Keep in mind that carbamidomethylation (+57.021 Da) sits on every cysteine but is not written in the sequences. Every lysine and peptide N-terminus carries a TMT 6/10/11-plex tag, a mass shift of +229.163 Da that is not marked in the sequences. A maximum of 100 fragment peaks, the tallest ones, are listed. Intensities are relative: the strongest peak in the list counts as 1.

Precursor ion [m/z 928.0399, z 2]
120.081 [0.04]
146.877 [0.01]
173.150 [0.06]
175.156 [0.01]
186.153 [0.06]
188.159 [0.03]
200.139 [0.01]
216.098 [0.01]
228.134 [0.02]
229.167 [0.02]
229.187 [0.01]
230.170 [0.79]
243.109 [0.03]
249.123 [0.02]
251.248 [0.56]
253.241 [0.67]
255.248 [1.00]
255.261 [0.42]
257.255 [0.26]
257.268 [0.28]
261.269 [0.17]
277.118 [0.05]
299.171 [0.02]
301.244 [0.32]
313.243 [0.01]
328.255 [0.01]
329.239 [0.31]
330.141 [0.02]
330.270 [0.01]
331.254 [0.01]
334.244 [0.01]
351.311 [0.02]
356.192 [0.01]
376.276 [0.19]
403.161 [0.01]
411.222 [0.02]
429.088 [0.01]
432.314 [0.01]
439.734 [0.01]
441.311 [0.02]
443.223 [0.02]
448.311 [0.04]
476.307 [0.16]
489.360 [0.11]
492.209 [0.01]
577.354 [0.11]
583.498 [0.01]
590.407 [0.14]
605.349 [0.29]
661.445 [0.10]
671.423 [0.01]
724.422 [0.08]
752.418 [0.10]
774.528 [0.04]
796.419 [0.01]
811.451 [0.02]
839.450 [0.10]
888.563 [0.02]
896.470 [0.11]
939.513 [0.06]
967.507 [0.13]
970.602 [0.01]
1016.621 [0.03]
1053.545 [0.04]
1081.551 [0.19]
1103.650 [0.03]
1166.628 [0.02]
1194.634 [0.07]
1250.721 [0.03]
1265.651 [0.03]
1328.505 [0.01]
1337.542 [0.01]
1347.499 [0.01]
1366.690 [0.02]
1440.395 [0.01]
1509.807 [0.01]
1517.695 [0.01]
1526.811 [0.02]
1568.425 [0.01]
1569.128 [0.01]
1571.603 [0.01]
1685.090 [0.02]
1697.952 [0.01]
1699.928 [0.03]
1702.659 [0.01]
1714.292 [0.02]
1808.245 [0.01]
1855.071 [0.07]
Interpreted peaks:
mz,ion
230.17,tag ion
301.24,a1
329.24,b1
605.35,b3
376.28,y1
1081.55,b8
476.31,b2
590.41,y3
967.51,b7
577.35,a3
896.47,b6
489.36,y2
752.42,b4
661.45,y4
839.45,b5
724.42,a4
1194.63,b9
1855.07,parent
939.51,a7
120.08,imm. F
448.31,a2
774.53,y5
1250.72,y10
1016.62,y8
243.11,internal GAN
888.56,y6
330.14,internal SGAN
811.45,a5
299.17,internal ANL
216.10,internal SGA
356.19,internal GANL
1509.81,y12-NH3
Call: VFEFSGANLATLK
P(correct): 99%
PTMs: only the fixed ones; Molecular formula: C81[13C]8H141N17[15N]2O23; Mass error: -0.2 ppm; Explained intensity: 47%; Cleavages seen: 12 of 12; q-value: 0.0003; Protein match: Thioredoxin (A0A3Q2D297); Residues the ladder does not order: none

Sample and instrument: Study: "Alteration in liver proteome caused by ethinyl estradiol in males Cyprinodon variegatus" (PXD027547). The specimen is from Cyprinodon variegatus. The sample: run type: fraction series; material: liver; sex: male; TMT mix: 5 ethinyl estradiol 100 ng/L pools and 5 solvent control (DMSO) pools; time: 7 days exposure. Cleaved with trypsin. The instrument was LTQ Orbitrap Elite.